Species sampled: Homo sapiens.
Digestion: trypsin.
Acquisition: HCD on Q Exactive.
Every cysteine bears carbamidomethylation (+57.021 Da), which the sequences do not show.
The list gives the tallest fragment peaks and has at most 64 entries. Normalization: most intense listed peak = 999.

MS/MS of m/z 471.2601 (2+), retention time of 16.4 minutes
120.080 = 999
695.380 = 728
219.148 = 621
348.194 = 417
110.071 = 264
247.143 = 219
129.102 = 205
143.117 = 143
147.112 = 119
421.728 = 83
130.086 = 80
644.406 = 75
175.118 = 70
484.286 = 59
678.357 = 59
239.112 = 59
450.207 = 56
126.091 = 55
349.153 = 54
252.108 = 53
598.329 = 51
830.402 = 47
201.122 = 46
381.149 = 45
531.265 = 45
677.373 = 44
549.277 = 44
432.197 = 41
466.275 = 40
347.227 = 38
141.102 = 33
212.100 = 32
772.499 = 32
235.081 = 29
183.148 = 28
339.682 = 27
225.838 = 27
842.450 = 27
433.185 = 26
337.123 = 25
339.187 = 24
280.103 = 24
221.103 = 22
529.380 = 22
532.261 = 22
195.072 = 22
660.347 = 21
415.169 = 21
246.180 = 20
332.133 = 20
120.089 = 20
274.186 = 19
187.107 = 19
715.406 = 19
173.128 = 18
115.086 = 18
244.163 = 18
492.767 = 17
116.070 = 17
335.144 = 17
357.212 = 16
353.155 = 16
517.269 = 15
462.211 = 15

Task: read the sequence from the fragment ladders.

The 2+ precursor ion, m/z 471.2601, has neutral mass 940.506 Da.

The y-ion series, read from the C-terminus, with a start of 19.018 (water plus a proton):
y1 147.112: +128.094 = K
y2 246.180: +99.068 = V
y3 347.227: +101.047 = T
y4 484.286: +137.059 = H
y5 598.329: +114.043 = N
y6 695.380: +97.051 = P
y7 842.450: +147.070 = F
Taking the last y ion from MH+ leaves 99.06 = V

The spectrum matches VFPNHTVK, whose calculated mass is 940.513 Da.

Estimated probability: 0.99
Fragment matches: {"110.071": "immonium H", "120.080": "immonium F", "129.102": "y1-H2O", "130.086": "y1-NH3", "147.112": "y1", "173.128": "int(TV-CO)", "201.122": "int(TV)", "212.100": "int(PN)", "219.148": "a2", "221.103": "int(HT-H2O)", "239.112": "int(HT)", "246.180": "y2", "247.143": "b2", "252.108": "int(NH)", "335.144": "int(NHT-H2O)", "339.187": "y6-H2O++", "339.682": "y6-NH3++", "347.227": "y3", "348.194": "y6++", "353.155": "int(NHT)", "421.728": "y7++", "450.207": "int(PNHT)", "466.275": "y4-H2O", "484.286": "y4", "549.277": "int(PNHTV)", "598.329": "y5", "677.373": "y6-H2O", "678.357": "y6-NH3", "695.380": "y6", "842.450": "y7"}